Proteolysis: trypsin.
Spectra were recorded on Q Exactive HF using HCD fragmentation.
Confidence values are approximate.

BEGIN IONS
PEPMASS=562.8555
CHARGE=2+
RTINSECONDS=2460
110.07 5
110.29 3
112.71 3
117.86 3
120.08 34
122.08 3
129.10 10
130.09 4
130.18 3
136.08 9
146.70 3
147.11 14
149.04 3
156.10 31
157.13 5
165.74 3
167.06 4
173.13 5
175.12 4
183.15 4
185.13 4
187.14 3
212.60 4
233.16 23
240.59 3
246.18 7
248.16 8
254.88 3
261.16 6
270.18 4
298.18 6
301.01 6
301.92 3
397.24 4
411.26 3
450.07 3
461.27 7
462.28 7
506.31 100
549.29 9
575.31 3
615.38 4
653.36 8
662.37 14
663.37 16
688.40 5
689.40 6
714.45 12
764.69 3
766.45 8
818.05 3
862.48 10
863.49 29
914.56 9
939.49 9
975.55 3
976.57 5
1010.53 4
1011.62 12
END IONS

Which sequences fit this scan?
1. IPK(lac)VQQLVK (fairly high, 90%)

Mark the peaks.
ion	m/z
y1-H2O	129.10
y1-NH3	130.09
y1	147.11
a2	183.15
y2	246.18
internal PK(lac)V	397.24
b3	411.26
y8 2+	506.31
y5	615.38
internal PK(lac)VQQ	653.36
y6	714.45
b6	766.45
y7	914.56
y8	1011.62

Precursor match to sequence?
A theoretical m/z of 562.8555 puts the error at 0.0 ppm.

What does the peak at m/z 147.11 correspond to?
m/z 147.11 is assigned as y1, that is, the last residue (K), charge 1+.

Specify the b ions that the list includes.
b3 and b6.